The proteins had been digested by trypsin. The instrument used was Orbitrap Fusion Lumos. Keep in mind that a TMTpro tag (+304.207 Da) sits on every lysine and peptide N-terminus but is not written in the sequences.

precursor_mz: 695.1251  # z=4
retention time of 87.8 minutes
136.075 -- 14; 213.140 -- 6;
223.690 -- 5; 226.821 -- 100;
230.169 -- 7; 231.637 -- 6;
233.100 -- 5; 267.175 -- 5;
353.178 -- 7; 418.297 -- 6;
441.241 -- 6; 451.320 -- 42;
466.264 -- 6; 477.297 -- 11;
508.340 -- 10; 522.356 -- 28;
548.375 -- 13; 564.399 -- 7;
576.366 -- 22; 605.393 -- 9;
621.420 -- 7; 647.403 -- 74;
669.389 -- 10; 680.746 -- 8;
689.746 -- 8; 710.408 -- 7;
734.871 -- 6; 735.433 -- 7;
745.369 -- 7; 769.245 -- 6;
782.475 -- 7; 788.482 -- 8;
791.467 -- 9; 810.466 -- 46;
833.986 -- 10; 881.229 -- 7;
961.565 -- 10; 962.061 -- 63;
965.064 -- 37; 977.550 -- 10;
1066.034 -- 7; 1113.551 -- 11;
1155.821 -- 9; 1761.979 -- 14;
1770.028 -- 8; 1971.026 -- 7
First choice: TAVAYPPASLVNTFGEWM[+15.9949]AK [fairly confident]
Modified residues: oxidation on M18
Molecular formula: C116[13C]14H199N25[15N]4O35S
Calculated monoisotopic mass: 2776.4755 Da
Error: -1.5 ppm
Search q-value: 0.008
Assigned peaks:
451.320  y1
522.356  y2
669.389  y3
1066.034  y16^2+
477.297  b2
576.366  b3
647.403  b4
810.466  b5
605.393  y3-64
791.467  y4-64
548.375  a3
782.475  a5
353.178  internal PPAS
466.264  internal PPASL
136.075  imm. Y